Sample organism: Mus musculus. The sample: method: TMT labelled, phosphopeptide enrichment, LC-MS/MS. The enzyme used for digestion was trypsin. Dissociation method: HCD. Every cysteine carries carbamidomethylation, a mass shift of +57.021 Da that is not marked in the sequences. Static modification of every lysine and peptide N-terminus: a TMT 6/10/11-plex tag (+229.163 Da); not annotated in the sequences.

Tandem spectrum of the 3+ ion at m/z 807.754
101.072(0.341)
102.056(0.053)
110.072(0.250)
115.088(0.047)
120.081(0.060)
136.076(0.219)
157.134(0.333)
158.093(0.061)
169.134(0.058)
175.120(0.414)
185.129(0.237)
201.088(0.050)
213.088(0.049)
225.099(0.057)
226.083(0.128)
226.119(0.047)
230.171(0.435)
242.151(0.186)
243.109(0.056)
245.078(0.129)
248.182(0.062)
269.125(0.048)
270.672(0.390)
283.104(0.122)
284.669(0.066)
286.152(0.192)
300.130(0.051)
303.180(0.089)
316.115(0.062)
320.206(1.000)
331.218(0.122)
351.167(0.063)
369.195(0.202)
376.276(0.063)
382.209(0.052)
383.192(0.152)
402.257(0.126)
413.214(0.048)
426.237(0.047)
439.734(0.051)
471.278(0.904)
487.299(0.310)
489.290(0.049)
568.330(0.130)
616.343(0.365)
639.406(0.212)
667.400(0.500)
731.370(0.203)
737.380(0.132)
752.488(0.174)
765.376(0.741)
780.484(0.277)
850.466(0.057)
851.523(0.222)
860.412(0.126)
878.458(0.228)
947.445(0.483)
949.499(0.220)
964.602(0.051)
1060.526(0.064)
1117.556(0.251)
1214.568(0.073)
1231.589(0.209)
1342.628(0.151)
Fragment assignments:
- 101.072: immonium Q
- 102.056: immonium E
- 157.134: internal-IA-CO
- 158.093: y(1)-NH3+
- 175.120: y(1)+
- 185.129: internal-IA
- 201.088: internal-EA
- 230.171: whole tag
- 242.151: internal-LQ
- 243.109: internal-QN
- 245.078: internal-ED
- 286.152: y(2)-NH3+
- 300.130: internal-QNG
- 303.180: y(2)+
- 316.115: internal-DEA
- 331.218: b(1)+
- 402.257: b(2)+
- 413.214: internal-LQNG
- 471.278: b(3)-H3PO4+
- 487.299: y(4)+
- 568.330: b(4)-H3PO4+
- 616.343: y(5)+
- 667.400: b(5)-H3PO4+
- 731.370: y(6)+
- 737.380: a(5)+
- 765.376: b(5)+
- 780.484: b(6)-H3PO4+
- 850.466: a(6)+
- 851.523: b(7)-H3PO4+
- 860.412: y(7)+
- 878.458: b(6)+
- 947.445: y(8)+
- 949.499: b(7)+
- 964.602: b(8)-H3PO4+
- 1060.526: y(9)+
- 1117.556: y(10)+
- 1214.568: y(11)-NH3+
- 1231.589: y(11)+
- 1342.628: y(12)-NH3+
Putative IDs:
1. TAS[Phospho]PVIALQNGLSEDEALQR (good, 90%)
Molecular formula: C97[13C]4H171N27[15N]O38P
Calculated mass: 2420.2151 Da
Protein: AN1-type zinc finger protein 2B (Zfand2b, Q91X58)
Neutral mass: 2420.240 Da
Order taken from the database: S3-V5, L8-Q9, A17-L18